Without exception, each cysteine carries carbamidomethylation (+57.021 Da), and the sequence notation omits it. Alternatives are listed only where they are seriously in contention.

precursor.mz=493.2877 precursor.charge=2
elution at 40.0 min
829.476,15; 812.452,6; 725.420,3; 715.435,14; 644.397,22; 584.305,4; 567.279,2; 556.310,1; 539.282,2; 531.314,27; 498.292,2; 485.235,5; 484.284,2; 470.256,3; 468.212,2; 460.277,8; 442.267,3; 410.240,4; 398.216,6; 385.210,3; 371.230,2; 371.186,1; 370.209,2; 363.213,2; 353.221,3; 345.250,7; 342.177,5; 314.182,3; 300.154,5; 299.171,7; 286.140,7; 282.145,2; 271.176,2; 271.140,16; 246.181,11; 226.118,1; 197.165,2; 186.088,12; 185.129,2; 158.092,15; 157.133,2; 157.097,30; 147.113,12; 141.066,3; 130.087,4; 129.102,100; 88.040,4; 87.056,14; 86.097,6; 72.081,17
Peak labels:
y1 +K	147.11
y2 +V	246.18
y3 +V	345.25
y4 +D	460.28
y5 +A	531.31
y6 +L	644.40
y7 +A	715.44
y8 +N	829.48
b2 +GV	157.10
b3 +N	271.14
b4 +A	342.18
y1-NH3	130.09
y4-H2O	442.27
y8-NH3	812.45
a2	129.10
a4	314.18
precursor-H2O^2	484.28
AL-CO internal	157.13
NA-CO internal	158.09
AL internal	185.13
NA internal	186.09
ADV internal	286.14
NAL internal	299.17
LAD internal	300.15
NALA internal	370.21
ADVV internal	385.21
Imm-V	72.08
Imm-L/I	86.10
Imm-N	87.06
Imm-D	88.04
Sequences that fit:
- GVNALADVVK (0.99)
Molecular formula: C43H76N12O14; Calculated monoisotopic mass: 984.5604 Da; Precursor error: +0.5 ppm; Bonds covered: 8 of 9; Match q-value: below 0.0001; Order taken from the database: G1-V2

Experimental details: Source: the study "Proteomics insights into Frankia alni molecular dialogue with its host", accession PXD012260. This one is from Frankia alni ACN14a. The sample: strain: ACN14a. The proteins had been digested by trypsin. The spectra were recorded on Q Exactive.